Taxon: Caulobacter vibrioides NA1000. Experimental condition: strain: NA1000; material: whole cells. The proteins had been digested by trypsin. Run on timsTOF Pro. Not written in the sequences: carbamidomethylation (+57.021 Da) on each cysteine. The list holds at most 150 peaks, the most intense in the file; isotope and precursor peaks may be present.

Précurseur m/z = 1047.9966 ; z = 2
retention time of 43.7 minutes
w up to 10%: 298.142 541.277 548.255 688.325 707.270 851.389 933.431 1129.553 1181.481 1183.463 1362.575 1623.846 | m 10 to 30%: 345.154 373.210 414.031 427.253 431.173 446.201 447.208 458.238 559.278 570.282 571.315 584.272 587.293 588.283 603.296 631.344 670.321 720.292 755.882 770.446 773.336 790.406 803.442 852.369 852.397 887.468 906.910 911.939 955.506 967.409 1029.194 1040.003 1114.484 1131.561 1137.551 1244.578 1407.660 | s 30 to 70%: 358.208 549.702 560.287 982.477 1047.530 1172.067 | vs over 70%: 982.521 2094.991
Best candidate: TEGWITYDFPPEVMANPK (probable, 90%)
PTMs: none
Molecular formula: C97H139N21O29S
Calculated mass: 2093.9768 Da
Error: +0.9 ppm
Cleavages seen: 7 of 17
From protein: RNA pyrophosphohydrolase (rppH, B8H5H3)
Position in protein: 74-91
Species: Caulobacter vibrioides
Annotated peaks:
- 358.21: y3
- 458.24: internal GWIT
- 560.29: y5
- 587.29: b5
- 670.32: b6-18
- 688.33: b6
- 851.39: b7
- 982.52: y9
- 1129.55: y10
- 1244.58: y11
- 1407.66: y12
- 2094.99: precursor